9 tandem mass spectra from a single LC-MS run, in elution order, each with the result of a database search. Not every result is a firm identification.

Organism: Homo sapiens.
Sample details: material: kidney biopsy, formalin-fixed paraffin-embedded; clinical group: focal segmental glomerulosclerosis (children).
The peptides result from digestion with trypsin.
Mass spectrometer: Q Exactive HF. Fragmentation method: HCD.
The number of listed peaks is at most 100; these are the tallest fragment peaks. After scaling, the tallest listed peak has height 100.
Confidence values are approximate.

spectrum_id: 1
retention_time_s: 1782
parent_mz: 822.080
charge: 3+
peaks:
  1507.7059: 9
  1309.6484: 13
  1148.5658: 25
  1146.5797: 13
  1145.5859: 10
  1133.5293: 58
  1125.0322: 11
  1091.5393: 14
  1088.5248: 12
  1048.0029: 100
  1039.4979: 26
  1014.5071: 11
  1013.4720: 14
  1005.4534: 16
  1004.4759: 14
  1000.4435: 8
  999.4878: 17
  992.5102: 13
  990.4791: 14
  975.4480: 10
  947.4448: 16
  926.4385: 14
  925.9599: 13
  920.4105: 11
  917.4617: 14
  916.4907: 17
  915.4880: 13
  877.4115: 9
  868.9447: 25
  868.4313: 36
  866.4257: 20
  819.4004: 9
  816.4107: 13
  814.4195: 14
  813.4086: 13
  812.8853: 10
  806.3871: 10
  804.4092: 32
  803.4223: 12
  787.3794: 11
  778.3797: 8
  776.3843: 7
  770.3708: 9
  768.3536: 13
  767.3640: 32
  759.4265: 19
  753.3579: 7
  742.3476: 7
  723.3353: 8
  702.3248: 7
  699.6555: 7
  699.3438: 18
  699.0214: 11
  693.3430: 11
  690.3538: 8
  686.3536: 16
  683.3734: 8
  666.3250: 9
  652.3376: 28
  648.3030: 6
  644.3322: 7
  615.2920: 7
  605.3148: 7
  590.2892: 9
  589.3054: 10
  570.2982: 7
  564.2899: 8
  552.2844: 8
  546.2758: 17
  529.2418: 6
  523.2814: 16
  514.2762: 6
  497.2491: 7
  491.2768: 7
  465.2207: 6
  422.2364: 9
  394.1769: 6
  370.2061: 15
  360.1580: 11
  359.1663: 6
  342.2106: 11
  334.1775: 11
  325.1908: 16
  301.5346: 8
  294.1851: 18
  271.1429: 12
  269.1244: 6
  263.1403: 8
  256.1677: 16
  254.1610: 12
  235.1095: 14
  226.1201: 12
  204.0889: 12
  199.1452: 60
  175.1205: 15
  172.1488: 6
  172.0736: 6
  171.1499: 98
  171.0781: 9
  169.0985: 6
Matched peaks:
| m/z | ion |
|---|---|
| 1048.0029 | y18++ |
| 171.1499 | a2 |
| 199.1452 | b2 |
| 1133.5293 | y20++ |
| 868.4313 | y15++ |
| 767.3640 | y6 |
| 652.3376 | y5 |
| 1039.4979 | y18-NH3++ |
| 1148.5658 | y10 |
| 866.4257 | y7 |
| 294.1851 | y2 |
| 999.4878 | y17++ |
| 546.2758 | y9++ |
| 256.1677 | b3 |
| 523.2814 | y4 |
| 325.1908 | internal PQV |
| 370.2061 | b4 |
| 1091.5393 | y9 |
| 1013.4720 | b19-NH3++ |
| 990.4791 | y17-H2O++ |
| 925.9599 | y16++ |
| 816.4107 | p-NH3+++ |
| 271.1429 | internal VGN |
| 226.1201 | internal PQ |
| 1125.0322 | y20-NH3++ |
| 360.1580 | internal PFD |
| 589.3054 | internal PFDSK(+14.02) |
| 422.2364 | y3 |
| 690.3538 | internal PFDSK(+14.02)T |
| 172.0736 | internal GN |
| 269.1244 | internal GNP |
Sequence: VVGNPFDSK(+14.02)TEQGPQVDETQFK (confidence 0.65); or VVGNPFDSKTE(+14.02)QGPQVDETQFK (confidence 0.20); or something else (confidence 0.15)
Too few site-determining ions to place the modification firmly.

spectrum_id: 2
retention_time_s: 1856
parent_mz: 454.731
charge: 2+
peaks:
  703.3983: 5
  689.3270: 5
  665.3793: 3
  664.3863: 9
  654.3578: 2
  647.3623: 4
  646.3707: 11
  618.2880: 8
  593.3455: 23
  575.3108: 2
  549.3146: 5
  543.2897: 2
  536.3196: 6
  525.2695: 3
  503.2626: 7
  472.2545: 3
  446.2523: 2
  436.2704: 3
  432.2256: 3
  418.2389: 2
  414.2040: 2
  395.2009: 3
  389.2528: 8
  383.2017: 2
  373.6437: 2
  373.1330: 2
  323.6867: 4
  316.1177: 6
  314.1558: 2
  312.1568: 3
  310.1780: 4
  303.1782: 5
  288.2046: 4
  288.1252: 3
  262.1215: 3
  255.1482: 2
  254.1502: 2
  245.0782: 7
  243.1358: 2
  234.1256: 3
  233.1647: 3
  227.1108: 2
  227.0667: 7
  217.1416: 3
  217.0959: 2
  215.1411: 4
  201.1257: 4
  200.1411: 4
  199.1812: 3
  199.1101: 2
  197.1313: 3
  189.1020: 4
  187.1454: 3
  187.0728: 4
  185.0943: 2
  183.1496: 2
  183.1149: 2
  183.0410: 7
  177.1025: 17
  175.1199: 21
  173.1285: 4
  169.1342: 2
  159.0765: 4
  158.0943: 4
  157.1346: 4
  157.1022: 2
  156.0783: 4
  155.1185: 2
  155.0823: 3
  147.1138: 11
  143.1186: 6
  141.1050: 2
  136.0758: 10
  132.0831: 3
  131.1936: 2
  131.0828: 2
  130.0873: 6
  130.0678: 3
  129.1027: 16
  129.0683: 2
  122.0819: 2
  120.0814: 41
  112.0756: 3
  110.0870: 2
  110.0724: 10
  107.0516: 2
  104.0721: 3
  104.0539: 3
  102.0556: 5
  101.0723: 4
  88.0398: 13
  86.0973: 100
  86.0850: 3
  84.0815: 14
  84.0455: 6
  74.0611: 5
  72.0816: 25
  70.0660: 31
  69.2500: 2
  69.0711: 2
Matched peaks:
| m/z | ion |
|---|---|
| 86.0973 | imm L/I |
| 120.0814 | imm F |
| 593.3455 | y5 |
| 175.1199 | y1 |
| 88.0398 | imm D |
| 646.3707 | y6-H2O |
| 664.3863 | y6 |
| 389.2528 | y3 |
| 227.0667 | b2-H2O |
| 245.0782 | b2 |
| 316.1177 | b3 |
| 536.3196 | y4 |
| 74.0611 | imm T |
| 102.0556 | a1 |
| 323.6867 | y6-H2O++ |
| 101.0723 | internal AG-CO |
| 158.0943 | y1-NH3 |
| 187.0728 | internal DA |
| 215.1411 | internal TL |
| 159.0765 | internal DA-CO |
| 288.2046 | y2 |
| 647.3623 | y6-NH3 |
| 288.1252 | a3 |
| 187.1454 | internal TL-CO |
| 197.1313 | internal TL-H2O |
| 373.1330 | b4 |
| 129.0683 | internal AG |
Sequence: (+27.99)-TDAGFTLR (confidence 0.85); or something else (confidence 0.15)
Backbone bonds with an ion: 6 of 7
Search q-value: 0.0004
Residues whose order the peaks leave open: T1-D2

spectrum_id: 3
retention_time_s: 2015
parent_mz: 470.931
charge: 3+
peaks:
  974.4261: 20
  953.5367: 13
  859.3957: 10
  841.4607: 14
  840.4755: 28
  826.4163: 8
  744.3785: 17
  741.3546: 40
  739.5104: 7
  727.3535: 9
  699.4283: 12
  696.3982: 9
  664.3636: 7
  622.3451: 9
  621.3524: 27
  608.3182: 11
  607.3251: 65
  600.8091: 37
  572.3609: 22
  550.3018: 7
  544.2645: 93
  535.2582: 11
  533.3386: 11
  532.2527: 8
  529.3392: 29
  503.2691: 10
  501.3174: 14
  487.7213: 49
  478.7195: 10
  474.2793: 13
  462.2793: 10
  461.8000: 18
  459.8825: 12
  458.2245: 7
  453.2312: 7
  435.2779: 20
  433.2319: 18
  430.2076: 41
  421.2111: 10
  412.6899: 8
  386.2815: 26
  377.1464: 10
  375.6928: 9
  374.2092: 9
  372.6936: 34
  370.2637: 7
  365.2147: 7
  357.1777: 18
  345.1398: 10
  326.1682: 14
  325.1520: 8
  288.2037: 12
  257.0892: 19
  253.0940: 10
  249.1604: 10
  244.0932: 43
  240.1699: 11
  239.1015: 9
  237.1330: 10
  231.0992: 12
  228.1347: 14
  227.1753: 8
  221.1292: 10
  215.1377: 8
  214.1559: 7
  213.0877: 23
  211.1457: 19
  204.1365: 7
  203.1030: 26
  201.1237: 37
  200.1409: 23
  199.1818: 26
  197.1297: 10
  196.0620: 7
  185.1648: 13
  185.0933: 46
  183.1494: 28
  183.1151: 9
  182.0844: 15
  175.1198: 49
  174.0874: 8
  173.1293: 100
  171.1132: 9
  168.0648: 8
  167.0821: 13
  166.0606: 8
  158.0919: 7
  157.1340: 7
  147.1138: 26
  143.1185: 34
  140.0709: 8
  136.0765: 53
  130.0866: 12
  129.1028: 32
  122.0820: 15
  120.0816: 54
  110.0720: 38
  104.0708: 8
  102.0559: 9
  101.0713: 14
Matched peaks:
| m/z | ion |
|---|---|
| 120.0816 | imm F |
| 136.0765 | imm Y |
| 129.1028 | y1-H2O |
| 840.4755 | y7 |
| 386.2815 | y3 |
| 147.1138 | y1 |
| 203.1030 | a2 |
| 213.0877 | b2-H2O |
| 953.5367 | y8 |
| 231.0992 | b2 |
| 130.0866 | y1-NH3 |
| 533.3386 | y4 |
| 345.1398 | b3 |
| 696.3982 | y5 |
| 102.0559 | imm E |
| 458.2245 | b4 |
Sequence: TENLLGSYFPK(+14.02)K (confidence 0.75); or something else (confidence 0.25)

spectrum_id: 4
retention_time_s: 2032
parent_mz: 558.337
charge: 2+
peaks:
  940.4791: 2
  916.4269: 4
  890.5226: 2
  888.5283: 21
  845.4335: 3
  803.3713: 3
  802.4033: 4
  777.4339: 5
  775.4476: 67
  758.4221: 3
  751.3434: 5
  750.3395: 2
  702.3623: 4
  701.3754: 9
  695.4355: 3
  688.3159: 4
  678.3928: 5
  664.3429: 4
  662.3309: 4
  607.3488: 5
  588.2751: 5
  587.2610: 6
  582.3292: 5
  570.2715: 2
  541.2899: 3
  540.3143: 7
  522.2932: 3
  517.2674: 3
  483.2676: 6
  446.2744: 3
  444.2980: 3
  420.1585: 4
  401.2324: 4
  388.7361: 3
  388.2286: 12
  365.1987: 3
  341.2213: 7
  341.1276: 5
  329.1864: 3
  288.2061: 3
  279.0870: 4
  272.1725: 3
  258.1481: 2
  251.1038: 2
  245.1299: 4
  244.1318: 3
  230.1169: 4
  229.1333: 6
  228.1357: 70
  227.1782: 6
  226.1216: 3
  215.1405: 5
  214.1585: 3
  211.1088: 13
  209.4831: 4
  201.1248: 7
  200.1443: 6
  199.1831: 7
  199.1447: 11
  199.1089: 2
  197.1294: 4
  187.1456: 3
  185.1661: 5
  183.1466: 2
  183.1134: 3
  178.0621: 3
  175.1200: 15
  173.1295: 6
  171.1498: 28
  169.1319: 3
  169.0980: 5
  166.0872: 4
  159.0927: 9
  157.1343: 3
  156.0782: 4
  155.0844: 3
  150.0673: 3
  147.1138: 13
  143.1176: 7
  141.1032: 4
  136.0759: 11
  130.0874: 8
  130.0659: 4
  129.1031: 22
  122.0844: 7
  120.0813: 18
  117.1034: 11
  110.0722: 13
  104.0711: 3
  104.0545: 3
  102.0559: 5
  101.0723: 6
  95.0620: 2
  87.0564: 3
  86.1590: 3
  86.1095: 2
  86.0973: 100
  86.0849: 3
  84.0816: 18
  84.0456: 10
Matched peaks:
| m/z | ion |
|---|---|
| 86.0973 | imm L/I |
| 228.1357 | b2 |
| 775.4476 | y6 |
| 888.5283 | y7 |
| 175.1200 | y1 |
| 211.1088 | b2-NH3 |
| 388.2286 | y6++ |
| 136.0759 | imm Y |
| 84.0456 | imm Q-NH3 |
| 341.2213 | b3 |
| 101.0723 | imm Q |
| 169.0980 | internal PA |
| 678.3928 | y5 |
| 607.3488 | y4 |
| 141.1032 | internal PA-CO |
| 758.4221 | y6-NH3 |
| 444.2980 | y3 |
Sequence: VQLPAYLK(+27.99)R (confidence 0.90)
Backbone bonds with an ion: 6 of 8
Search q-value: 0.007
Residues whose order the peaks leave open: V1-Q2, L7-K8

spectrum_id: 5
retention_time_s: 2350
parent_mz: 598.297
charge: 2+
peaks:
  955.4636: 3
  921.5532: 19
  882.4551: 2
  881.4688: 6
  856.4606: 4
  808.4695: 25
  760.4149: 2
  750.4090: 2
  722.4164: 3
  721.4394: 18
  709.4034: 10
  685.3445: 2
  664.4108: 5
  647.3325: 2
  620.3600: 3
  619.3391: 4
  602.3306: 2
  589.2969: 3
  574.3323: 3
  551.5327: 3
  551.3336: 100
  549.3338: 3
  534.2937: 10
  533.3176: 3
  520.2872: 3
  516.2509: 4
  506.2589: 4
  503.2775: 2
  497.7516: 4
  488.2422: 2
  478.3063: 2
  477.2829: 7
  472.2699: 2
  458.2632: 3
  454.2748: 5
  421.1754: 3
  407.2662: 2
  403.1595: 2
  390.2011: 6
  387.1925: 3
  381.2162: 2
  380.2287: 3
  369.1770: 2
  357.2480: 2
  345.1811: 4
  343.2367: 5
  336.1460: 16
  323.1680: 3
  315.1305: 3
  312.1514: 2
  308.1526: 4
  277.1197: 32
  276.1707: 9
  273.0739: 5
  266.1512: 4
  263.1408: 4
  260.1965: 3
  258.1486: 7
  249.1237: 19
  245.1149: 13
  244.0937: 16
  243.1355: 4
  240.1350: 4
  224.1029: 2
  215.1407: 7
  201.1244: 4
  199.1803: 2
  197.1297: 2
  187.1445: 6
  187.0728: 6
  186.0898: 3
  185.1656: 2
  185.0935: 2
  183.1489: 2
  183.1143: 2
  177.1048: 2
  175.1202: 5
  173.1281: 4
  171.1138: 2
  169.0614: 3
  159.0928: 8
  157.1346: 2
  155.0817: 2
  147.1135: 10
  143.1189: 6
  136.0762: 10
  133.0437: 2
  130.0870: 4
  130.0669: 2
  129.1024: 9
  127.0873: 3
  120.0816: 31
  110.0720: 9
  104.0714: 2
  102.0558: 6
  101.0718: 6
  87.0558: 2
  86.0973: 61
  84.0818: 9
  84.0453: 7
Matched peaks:
| m/z | ion |
|---|---|
| 86.0973 | imm L/I |
| 120.0816 | imm F |
| 244.0937 | b3 |
| 147.1135 | y1 |
| 129.1024 | y1-H2O |
| 84.0818 | imm K-NH3 |
| 187.0728 | b2 |
| 881.4688 | y8 |
| 130.0870 | y1-NH3 |
| 260.1965 | y2 |
| 315.1305 | b4 |
| 549.3338 | y5 |
| 169.0614 | b2-H2O |
| 589.2969 | p-H2O++ |
| 133.0437 | imm C(cam) |
| 478.3063 | y4 |
| 407.2662 | y3 |
Sequence: (+27.99)-SAGAC(+57.02)TAAAFLK (confidence 0.75); or something else (confidence 0.25)

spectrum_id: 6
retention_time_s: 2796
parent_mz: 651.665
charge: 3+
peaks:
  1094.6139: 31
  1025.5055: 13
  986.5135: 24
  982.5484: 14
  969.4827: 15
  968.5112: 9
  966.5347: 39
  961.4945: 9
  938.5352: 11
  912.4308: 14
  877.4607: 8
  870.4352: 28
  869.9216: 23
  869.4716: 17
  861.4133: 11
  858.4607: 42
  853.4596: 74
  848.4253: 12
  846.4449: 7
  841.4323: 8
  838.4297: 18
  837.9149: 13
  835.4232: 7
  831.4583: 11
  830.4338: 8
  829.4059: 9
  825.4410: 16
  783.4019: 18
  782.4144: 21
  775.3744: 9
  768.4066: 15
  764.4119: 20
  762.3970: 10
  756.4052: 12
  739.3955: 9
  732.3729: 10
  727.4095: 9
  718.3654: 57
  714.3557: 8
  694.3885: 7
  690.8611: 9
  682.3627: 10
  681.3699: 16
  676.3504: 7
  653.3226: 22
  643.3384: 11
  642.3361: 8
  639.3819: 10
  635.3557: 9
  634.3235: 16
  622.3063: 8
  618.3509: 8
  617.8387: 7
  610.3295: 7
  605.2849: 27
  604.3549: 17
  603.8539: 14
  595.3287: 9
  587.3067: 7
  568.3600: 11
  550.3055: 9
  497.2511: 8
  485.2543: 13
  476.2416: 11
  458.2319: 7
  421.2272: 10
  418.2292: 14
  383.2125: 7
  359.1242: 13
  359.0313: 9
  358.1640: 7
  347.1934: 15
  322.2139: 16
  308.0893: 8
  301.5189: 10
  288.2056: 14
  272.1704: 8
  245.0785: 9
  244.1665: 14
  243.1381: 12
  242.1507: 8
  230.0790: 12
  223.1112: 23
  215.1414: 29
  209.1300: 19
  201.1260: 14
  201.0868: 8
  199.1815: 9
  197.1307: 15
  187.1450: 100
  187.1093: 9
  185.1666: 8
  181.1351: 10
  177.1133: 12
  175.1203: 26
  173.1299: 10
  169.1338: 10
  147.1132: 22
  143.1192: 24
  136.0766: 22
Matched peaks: nothing assigned
Sequence: unidentified

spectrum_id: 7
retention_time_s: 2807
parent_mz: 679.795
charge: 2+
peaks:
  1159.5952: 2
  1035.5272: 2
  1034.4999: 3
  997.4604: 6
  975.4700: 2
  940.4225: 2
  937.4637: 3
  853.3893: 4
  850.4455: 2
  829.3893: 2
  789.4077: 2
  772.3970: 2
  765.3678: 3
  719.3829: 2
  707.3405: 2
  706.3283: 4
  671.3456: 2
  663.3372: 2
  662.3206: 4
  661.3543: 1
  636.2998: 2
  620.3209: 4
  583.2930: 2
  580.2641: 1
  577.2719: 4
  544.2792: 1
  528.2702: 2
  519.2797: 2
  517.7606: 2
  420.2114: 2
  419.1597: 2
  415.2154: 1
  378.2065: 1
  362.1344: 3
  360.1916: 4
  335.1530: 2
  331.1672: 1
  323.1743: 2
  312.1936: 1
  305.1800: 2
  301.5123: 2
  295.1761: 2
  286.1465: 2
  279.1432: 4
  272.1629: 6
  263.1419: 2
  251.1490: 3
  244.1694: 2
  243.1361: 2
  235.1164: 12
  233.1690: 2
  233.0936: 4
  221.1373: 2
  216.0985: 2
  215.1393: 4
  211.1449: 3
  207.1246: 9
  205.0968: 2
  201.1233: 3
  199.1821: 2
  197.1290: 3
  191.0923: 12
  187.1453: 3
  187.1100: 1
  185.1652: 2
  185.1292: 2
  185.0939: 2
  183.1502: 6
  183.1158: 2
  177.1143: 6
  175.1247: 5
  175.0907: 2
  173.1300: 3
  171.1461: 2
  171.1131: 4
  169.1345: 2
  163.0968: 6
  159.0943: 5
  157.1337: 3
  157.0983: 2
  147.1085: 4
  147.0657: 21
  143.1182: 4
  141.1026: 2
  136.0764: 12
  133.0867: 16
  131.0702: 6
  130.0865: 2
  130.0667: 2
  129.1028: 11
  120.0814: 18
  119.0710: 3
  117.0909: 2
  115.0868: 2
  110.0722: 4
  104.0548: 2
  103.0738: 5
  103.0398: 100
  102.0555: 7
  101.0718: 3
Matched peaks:
| m/z | ion |
|---|---|
| 120.0814 | imm F |
| 102.0555 | imm E |
| 997.4604 | y8 |
| 853.3893 | y6 |
| 577.2719 | y4 |
| 706.3283 | y5 |
| 233.0936 | b2 |
| 362.1344 | b3 |
| 205.0968 | a2 |
| 940.4225 | y7 |
| 335.1530 | y2 |
| 419.1597 | b4 |
Sequence: (+27.99)-GFEGSFEELC(+57.02)R (confidence 0.40); or something else (confidence 0.60)

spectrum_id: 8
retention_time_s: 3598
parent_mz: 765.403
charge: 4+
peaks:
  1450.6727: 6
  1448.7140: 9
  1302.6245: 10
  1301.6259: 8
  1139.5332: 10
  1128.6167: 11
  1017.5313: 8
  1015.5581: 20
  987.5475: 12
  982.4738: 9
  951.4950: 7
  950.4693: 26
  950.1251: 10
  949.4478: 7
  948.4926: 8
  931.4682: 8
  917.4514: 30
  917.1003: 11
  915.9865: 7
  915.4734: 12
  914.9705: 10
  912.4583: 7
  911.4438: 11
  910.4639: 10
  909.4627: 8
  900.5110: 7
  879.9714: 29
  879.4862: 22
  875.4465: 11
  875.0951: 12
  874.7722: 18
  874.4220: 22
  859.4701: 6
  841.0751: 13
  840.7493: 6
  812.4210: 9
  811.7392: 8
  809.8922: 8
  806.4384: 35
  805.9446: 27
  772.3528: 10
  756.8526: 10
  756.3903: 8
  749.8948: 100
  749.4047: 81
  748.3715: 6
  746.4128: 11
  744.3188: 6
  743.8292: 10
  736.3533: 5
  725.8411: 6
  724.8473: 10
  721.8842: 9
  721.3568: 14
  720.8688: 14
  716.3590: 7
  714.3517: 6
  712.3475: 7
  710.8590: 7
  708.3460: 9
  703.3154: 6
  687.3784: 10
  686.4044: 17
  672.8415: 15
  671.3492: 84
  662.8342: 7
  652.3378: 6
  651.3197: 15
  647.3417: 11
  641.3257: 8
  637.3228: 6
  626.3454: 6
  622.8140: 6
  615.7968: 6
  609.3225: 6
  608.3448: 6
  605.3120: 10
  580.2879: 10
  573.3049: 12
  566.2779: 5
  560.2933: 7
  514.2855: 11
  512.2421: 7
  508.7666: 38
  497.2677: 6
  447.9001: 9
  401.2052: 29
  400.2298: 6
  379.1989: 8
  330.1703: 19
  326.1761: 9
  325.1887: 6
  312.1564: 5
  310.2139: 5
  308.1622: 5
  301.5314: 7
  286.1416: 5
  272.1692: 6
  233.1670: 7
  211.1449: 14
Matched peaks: nothing assigned
Sequence: not identified

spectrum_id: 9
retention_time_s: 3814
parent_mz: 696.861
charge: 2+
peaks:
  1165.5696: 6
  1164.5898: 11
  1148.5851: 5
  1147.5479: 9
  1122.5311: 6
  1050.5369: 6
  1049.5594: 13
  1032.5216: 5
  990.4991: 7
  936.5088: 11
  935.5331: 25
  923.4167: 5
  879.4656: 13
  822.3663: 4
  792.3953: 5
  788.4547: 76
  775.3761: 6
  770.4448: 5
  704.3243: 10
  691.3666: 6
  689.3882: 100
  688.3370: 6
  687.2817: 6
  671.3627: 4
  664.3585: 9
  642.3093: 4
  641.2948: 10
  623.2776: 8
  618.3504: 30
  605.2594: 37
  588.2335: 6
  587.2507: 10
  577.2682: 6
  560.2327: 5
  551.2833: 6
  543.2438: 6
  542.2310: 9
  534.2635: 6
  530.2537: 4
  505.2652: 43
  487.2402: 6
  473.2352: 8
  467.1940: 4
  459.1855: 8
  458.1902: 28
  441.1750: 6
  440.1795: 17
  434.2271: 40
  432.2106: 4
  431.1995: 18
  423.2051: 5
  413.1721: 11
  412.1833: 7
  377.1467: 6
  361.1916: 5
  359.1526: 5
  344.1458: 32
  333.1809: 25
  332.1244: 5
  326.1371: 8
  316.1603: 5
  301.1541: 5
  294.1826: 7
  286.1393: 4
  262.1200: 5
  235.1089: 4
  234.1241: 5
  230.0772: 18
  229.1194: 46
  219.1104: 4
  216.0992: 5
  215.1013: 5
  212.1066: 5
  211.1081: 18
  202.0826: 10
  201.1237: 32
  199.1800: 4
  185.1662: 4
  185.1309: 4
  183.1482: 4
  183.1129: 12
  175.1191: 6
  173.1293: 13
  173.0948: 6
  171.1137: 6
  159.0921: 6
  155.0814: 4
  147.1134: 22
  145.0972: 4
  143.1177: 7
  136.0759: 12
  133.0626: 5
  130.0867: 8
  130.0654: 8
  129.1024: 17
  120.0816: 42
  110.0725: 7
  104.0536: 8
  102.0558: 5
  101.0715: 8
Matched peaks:
| m/z | ion |
|---|---|
| 689.3882 | y7 |
| 788.4547 | y8 |
| 229.1194 | b2 |
| 505.2652 | y5 |
| 120.0816 | imm F |
| 434.2271 | y4 |
| 605.2594 | b5 |
| 344.1458 | b3 |
| 201.1237 | a2 |
| 618.3504 | y6 |
| 458.1902 | b4 |
| 333.1809 | y3 |
| 935.5331 | y9 |
| 147.1134 | y1 |
| 211.1081 | b2-H2O |
| 230.0772 | internal DN |
| 129.1024 | y1-H2O |
| 440.1795 | b4-H2O |
| 1049.5594 | y10 |
| 1164.5898 | y11 |
| 587.2507 | b5-H2O |
| 704.3243 | b6 |
| 202.0826 | internal DN-CO |
| 1147.5479 | y11-NH3 |
| 326.1371 | b3-H2O |
| 130.0867 | y1-NH3 |
| 143.1177 | internal VA-CO |
| 171.1137 | internal VA |
| 577.2682 | a5 |
| 377.1467 | internal DNF |
| 173.0948 | internal AT |
| 688.3370 | p-NH3++ |
| 588.2335 | b5-NH3 |
| 775.3761 | b7 |
| 234.1241 | internal NF-CO |
| 1032.5216 | y10-NH3 |
| 361.1916 | internal NFV |
| 770.4448 | y8-H2O |
| 102.0558 | a1 |
| 262.1200 | internal NF |
| 671.3627 | y7-H2O |
| 145.0972 | internal AT-CO |
| 185.1309 | internal AL |
| 155.0814 | internal AT-H2O |
Sequence: (+27.99)-TVDNFVALATGEK (confidence 0.70); or T(+27.99)VDNFVALATGEK (confidence 0.10); or something else (confidence 0.20)
Too few site-determining ions to place the modification firmly.